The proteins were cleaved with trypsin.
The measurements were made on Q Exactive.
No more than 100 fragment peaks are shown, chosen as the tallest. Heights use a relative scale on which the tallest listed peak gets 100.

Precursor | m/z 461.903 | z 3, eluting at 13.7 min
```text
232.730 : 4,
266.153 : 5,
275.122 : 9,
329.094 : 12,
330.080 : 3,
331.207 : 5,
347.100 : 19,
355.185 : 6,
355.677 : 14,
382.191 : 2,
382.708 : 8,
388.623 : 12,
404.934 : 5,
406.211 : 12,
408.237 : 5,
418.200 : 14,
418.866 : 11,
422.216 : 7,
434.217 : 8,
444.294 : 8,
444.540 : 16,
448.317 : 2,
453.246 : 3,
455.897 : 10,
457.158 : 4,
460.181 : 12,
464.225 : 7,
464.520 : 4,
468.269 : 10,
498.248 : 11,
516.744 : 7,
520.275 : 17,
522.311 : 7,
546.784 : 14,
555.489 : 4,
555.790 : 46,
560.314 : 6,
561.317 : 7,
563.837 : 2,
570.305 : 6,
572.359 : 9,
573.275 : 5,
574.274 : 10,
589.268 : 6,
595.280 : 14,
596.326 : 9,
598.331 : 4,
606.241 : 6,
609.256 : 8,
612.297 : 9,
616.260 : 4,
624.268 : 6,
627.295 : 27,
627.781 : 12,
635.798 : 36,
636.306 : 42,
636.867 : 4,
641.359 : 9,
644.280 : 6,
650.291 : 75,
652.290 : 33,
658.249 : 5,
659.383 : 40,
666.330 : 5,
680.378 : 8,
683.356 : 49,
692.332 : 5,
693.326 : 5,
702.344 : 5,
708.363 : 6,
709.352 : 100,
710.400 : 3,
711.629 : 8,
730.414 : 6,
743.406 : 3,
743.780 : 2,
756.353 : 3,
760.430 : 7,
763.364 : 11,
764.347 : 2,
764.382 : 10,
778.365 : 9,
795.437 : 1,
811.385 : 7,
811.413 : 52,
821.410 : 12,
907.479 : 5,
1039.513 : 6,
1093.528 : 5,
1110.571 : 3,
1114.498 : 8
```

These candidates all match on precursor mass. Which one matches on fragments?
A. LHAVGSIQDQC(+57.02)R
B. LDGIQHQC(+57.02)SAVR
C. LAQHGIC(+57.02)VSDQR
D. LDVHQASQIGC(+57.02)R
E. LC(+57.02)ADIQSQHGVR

E
Compare the matched b and y ions: 1 for A, 1 for B, 3 for C, 1 for D and 13 for E.

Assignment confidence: 0.99
Fragment matches: y3 = 331.207 | internal-C(+57.02)AD = 347.100 | y7^2 = 406.211 | internal-QHGV = 422.216 | p-H2O^3 = 455.897 | b4 = 460.181 | y4 = 468.269 | y9^2 = 520.275 | y10-H2O^2 = 546.784 | y10^2 = 555.790 | b5 = 573.275 | y5 = 596.326 | y11-NH3^2 = 627.295 | y11^2 = 635.798 | y6-NH3 = 666.330 | y6 = 683.356 | y7 = 811.413 | y8-NH3 = 907.479 | y9 = 1039.513 | y10-NH3 = 1093.528 | y10 = 1110.571